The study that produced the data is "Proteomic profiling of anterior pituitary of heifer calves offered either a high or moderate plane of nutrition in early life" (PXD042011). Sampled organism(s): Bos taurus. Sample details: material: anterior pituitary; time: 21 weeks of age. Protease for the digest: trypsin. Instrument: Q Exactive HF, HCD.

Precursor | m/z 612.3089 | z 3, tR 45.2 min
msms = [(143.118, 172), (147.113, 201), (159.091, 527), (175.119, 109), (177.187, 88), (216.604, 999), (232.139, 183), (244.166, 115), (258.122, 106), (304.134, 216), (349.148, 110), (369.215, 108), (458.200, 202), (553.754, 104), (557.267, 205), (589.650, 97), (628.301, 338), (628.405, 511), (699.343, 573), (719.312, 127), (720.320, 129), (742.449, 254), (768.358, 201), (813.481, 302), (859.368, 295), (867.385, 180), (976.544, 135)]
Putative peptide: REGDVAAC(+57.02)YANPSLALK (prob. 99%)
Modifications: carbamidomethylation on C8
Chemical formula: C78H127N23O26S
Calculated mass: 1833.9043 Da
Backbone bonds with an ion: 9 of 16
Species: Bos taurus
Measured neutral mass: 1833.905 Da
Order taken from the database: R1-D4, P12-L16
Annotation: 699.343 b7, 628.405 y6, 628.301 b6, 813.481 y8, 859.368 b8, 742.449 y7, 557.267 b5, 458.200 b4, 147.113 y1, 976.544 y9, 349.148 internal YAN, 369.215 internal PSLA